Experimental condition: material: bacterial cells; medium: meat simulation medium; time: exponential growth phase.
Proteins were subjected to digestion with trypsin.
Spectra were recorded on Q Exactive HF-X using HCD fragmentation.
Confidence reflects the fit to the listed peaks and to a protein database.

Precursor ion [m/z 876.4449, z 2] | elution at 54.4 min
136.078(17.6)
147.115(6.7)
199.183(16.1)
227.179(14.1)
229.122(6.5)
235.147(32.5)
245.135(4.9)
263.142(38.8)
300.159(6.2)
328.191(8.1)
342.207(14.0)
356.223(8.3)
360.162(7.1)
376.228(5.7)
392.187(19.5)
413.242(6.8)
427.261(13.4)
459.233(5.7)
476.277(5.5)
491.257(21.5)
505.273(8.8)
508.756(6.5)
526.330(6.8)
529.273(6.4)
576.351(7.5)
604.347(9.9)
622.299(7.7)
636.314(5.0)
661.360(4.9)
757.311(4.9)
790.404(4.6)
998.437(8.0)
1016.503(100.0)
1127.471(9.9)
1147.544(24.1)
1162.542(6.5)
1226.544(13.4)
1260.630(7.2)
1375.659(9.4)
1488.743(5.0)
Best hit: LIEAVVETDEDLM[+15.9949]MK
Estimated confidence: 0.45
Also possible: LIEAVVETDEDLMM[+15.9949]K - 0.40
The site of the modification is ambiguous.
Protein's organism: Carnobacterium divergens; Observed mass: 1750.875 Da
Ion assignments for the first candidate: [(199.18, "a2"), (227.18, "b2"), (1226.54, "y10"), (427.26, "b4"), (1127.47, "y9"), (356.22, "b3"), (998.44, "y8"), (526.33, "b5"), (147.12, "y1"), (1162.54, "y10-CH4SO")]
Looks chimeric with: VYLDLMPEENASEIK/2 at m/z 875.93, with b2 263.14, b3 376.23, y4 476.28, b4 491.26, y6 661.36, y7 790.40, y9 1016.50, y10 1147.54, y11 1260.63, y12 1375.66, y13 1488.74